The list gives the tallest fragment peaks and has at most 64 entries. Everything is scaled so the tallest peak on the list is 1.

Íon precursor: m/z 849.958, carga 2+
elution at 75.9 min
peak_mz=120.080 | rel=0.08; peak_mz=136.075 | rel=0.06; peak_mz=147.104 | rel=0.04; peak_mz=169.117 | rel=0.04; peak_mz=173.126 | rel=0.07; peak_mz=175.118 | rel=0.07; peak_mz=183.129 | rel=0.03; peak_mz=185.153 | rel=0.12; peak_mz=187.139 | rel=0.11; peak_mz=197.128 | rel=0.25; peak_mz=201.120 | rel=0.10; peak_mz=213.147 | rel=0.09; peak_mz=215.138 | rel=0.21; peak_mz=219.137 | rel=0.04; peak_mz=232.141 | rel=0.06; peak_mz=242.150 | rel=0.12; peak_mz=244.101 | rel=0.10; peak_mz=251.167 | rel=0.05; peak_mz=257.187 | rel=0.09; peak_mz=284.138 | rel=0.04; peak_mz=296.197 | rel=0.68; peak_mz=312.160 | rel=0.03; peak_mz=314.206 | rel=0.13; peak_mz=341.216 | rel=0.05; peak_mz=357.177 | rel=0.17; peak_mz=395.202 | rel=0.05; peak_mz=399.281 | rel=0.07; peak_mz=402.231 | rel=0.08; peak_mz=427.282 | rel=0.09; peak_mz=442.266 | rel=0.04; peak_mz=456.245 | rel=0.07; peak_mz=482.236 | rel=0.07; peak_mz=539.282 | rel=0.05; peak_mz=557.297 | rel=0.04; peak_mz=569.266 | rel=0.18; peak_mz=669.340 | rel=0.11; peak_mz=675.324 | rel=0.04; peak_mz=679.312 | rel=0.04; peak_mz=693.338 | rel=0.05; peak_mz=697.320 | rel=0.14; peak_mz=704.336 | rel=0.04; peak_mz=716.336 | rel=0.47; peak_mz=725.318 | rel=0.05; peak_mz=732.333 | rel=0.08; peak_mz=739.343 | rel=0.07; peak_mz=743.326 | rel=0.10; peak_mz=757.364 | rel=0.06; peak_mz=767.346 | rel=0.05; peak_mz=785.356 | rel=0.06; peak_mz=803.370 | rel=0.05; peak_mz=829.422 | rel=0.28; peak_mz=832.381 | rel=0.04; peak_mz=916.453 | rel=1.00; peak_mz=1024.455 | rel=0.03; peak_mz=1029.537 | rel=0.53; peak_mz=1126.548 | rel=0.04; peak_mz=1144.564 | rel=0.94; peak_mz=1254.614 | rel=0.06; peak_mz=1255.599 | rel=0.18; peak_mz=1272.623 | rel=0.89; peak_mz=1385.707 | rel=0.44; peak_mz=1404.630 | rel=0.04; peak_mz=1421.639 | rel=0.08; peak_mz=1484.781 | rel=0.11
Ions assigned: 175.118 -> y1 +R, 232.141 -> y2 +G, 395.202 -> y3 +Y, 482.236 -> y4 +S, 569.266 -> y5 +S, 716.336 -> y6 +F, 829.422 -> y7 +I, 916.453 -> y8 +S, 1029.537 -> y9 +I, 1144.564 -> y10 +D, 1272.623 -> y11 +Q, 1385.707 -> y12 +L, 1484.781 -> y13 +V, 215.138 -> b2 +LT, 314.206 -> b3 +V, 1126.548 -> y10-H2O, 1254.614 -> y11-H2O, 1255.599 -> y11-NH3, 197.128 -> b2-H2O, 296.197 -> b3-H2O, 242.150 -> internal LQ, 341.216 -> internal VLQ, 357.177 -> internal LQD, 442.266 -> internal TVLQ, 456.245 -> internal VLQD, 120.080 -> imm F, 136.075 -> imm Y
Ranking:
- LTVLQDISIFSSYGR 0.99
Modified residues: none
Elemental formula: C77H123N19O24
Calculated monoisotopic mass: 1697.8988 Da
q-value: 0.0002
Precursor neutral mass: 1697.901 Da
Order not fixed by the main ion series: L1-T2

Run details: Digest: trypsin.